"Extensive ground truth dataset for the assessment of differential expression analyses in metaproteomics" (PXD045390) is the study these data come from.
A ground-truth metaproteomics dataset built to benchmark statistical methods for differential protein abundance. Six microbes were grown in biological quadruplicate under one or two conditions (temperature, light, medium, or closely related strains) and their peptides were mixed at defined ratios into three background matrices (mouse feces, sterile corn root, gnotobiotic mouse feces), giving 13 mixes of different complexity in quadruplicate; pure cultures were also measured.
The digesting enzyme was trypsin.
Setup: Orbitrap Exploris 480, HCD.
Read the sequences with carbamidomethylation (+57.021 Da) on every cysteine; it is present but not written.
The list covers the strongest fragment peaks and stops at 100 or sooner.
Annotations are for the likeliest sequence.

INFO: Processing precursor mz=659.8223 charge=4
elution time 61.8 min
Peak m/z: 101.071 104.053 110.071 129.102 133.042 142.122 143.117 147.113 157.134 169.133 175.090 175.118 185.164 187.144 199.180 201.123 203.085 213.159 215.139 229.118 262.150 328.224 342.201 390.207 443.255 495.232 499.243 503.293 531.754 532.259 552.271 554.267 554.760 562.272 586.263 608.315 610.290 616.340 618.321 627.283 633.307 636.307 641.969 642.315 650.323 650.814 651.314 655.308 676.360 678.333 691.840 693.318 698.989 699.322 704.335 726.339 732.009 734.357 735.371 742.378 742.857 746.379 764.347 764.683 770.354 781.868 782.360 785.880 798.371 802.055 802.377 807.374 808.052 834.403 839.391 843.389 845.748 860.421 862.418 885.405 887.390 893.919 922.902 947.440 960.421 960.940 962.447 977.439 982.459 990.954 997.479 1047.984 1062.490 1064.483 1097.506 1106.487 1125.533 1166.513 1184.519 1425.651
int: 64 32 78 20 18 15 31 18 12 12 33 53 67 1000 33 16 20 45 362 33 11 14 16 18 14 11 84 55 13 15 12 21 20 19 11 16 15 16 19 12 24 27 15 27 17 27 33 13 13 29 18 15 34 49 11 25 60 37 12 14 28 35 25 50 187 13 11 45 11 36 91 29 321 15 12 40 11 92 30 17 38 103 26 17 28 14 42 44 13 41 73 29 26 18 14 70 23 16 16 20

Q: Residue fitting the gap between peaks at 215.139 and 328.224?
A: Observed 113.085, residue mass 113.084, matched to leucine or isoleucine (L/I).

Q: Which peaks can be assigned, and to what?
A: 175.12 is y1 +R, 390.21 is y3 +SQ, 503.29 is y4 +L, 618.32 is y5 +D, 746.38 is y6 +Q, 860.42 is y7 +N, 997.48 is y8 +H, 499.24 is y8++, 1125.53 is y9 +Q, 691.84 is y12++ +GSL, 785.88 is y14++ +ST, 843.39 is y15++ +D, 893.92 is y16++ +T, 962.45 is y17++ +H, 641.97 is y17+++, 990.95 is y18++ +G, 1047.98 is y19++ +N, 698.99 is y19+++, 1097.51 is y20++ +V, 732.01 is y20+++, 770.35 is y21+++ +D, 808.05 is y22+++ +I, 845.75 is y23+++ +L, 215.14 is b2 +TL, 328.22 is b3 +I, 443.26 is b4 +D, 554.27 is y9-H2O++, 554.76 is y9-NH3++, 885.41 is y16-NH3++, 187.14 is a2, 655.31 is p-H2O++++, 201.12 is internal SL, 229.12 is internal ID, 342.20 is internal LID, 101.07 is immonium Q, 110.07 is immonium H, 699.32 is y19+++ 13C

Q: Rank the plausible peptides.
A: TLIDVNGHTDSTGSLQHNQDLSQR (secure)

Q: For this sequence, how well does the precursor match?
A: Against the calculated m/z of 659.8219, the error is +0.6 ppm.

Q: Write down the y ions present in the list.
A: y1, y3, y4, y5, y6, y7, y8, y9, y12, y14, y15, y16, y17, y18, y19, y20, y21, y22 and y23.

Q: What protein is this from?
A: OmpA family outer membrane protein (RL3267, Q1ME71, Rhizobium johnstonii), residues 143 to 166; it is shared, with other genes numbering 10.